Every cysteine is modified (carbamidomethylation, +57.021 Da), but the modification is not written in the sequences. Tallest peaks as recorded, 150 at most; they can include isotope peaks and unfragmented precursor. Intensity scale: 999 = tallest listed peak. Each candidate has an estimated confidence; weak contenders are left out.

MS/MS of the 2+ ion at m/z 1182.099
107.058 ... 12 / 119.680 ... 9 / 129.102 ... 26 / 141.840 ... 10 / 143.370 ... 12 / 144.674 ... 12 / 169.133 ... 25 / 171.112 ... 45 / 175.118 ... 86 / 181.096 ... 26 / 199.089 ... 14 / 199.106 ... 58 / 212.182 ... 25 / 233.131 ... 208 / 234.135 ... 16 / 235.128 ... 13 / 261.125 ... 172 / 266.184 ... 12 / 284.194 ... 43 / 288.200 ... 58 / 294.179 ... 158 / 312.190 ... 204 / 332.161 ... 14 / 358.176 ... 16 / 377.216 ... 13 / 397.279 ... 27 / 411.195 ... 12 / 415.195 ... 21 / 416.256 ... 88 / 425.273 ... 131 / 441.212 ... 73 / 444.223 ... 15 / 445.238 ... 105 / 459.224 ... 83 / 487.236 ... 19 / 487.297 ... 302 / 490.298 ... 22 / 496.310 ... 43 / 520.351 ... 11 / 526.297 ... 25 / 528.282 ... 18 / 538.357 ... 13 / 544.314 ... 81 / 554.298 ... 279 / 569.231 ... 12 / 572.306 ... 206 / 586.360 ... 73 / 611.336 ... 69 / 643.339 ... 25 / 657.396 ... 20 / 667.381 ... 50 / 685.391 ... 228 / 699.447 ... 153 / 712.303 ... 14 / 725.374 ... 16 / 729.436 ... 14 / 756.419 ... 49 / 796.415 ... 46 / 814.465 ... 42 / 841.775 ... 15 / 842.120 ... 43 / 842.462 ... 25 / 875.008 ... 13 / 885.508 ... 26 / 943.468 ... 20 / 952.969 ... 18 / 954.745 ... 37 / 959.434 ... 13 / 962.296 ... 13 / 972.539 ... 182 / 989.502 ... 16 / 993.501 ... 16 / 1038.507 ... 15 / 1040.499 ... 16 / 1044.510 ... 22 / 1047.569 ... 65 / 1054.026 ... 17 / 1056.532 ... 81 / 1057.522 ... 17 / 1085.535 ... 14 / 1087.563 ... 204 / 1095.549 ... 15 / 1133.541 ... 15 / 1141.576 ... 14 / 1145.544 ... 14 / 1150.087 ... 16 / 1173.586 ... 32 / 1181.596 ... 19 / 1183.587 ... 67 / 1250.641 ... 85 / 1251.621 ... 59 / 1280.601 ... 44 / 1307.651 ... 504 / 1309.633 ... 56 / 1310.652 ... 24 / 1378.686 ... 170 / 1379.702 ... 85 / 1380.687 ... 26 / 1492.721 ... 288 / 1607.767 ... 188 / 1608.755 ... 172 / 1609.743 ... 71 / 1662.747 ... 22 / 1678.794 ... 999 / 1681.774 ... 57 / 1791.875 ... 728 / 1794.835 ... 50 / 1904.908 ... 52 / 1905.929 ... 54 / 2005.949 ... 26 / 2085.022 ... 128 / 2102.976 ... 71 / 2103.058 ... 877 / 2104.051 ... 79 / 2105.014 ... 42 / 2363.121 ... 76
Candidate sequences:
1) M[Oxidation]LPTIIADNAGYDSADLVAQLR (very high)
Mods: oxidation on M1
Formula: C102H167N27O35S
Explained intensity: 77%
Backbone bonds with an ion: 20 of 21
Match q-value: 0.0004
Precursor neutral mass: 2362.183 Da
Order taken from the database: M1-L2
Labelled peaks: 171.11 is int. VA | 175.12 is y1 | 181.10 is int. PT-H2O | 199.11 is int. PT | 233.13 is a2 | 234.14 is a2 13C | 261.13 is b2 | 284.19 is int. LVA | 288.20 is y2 | 294.18 is b3-CH4SO | 312.19 is int. LPT | 358.18 is b3 | 416.26 is y3 | 425.27 is int. LPTI | 441.21 is b4-H2O | 459.22 is b4 | 487.30 is y4 | 496.31 is int. PTIIA | 544.31 is a5 | 554.30 is b5-H2O | 572.31 is b5 | 586.36 is y5 | 611.34 is int. PTIIAD | 657.40 is a6 | 667.38 is b6-H2O | 685.39 is b6 | 699.45 is y6 | 756.42 is b7 | 814.47 is y7 | 885.51 is y8 | 972.54 is y9 | 1056.53 is b10 | 1087.56 is y10 | 1095.55 is b11-H2O | 1150.09 is prec-CH4SO²⁺ | 1173.59 is prec-NH3²⁺ | 1250.64 is y11 | 1307.65 is y12 | 1378.69 is y13 | 1492.72 is y14 | 1607.77 is y15 | 1678.79 is y16 | 1791.88 is y17 | 2103.06 is y20 | 2104.05 is y20 13C

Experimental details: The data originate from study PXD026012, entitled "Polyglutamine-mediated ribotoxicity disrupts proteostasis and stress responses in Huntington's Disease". Species listed for the study: Homo sapiens and Mus musculus. Sample conditions: method: HCD, Orbitrap MS/MS peak list (MaxQuant). Protein digestion was performed with trypsin. The peak lists were processed by MaxQuant, which moves fragments of known charge to their 1+ m/z.